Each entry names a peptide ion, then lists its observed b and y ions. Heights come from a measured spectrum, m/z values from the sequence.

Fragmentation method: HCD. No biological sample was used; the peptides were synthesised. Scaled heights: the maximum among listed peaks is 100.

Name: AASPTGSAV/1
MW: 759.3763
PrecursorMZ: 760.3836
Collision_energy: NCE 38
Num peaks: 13
118.0863 5 y_1
143.0815 32 b_2
189.1234 35 y_2
230.1135 31 b_3
276.1554 7 y_3
327.1663 12 b_4
333.1768 10 y_4
428.2140 5 b_5
434.2245 17 y_5
485.2354 11 b_6
531.2773 100 y_6
572.2675 8 b_7
618.3093 13 y_7

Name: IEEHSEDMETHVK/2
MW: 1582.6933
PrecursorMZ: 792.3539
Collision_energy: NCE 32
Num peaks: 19
147.1128 27 y_1
243.1339 44 b_2
246.1812 64 y_2
383.2401 30 y_3
484.2878 36 y_4
509.2354 65 b_4
596.2675 22 b_5
606.7693 97 y_10(2+)
669.7670 75 b_11(2+)
671.2906 39 y_11(2+)
719.3012 32 b_12(2+)
744.3709 30 y_6
840.3370 35 b_7
859.3978 22 y_7
988.4404 37 y_8
1075.4724 100 y_9
1100.4200 30 b_9
1201.4678 31 b_10
1212.5314 33 y_10

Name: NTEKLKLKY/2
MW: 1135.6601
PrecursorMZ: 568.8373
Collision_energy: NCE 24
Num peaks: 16
182.0812 14 y_1
216.0979 7 b_2
310.1761 9 y_2
345.1405 2 b_3
423.2602 4 y_3
461.2920 2 y_7(2+)
478.3004 100 b_8(2+)
511.8159 5 y_8(2+)
551.3552 4 y_4
586.3195 4 b_5
664.4392 4 y_5
714.4145 4 b_6
792.5342 6 y_6
827.4985 10 b_7
921.5768 8 y_7
955.5935 4 b_8

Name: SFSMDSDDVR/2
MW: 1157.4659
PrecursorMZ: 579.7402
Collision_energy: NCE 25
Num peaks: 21
175.1190 4 y_1
235.1077 54 b_2
274.1874 23 y_2
322.1397 24 b_3
353.6537 1 y_6(2+)
389.2143 4 y_3
419.1740 2 y_7(2+)
453.1802 1 b_4
462.6900 8 y_8(2+)
504.2412 5 y_4
536.2242 5 y_9(2+)
568.2072 2 b_5
591.2733 22 y_5
655.2392 1 b_6
706.3002 48 y_6
770.2662 1 b_7
837.3407 25 y_7
885.2931 1 b_8
924.3727 100 y_8
984.3615 1 b_9
1071.4412 1 y_9

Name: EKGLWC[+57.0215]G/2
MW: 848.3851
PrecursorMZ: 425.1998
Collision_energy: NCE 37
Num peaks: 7
236.0699 100 y_2
258.1448 22 b_2
315.1663 21 b_3
422.1493 3 y_3
428.2504 11 b_4
614.3297 2 b_5
720.3497 1 y_6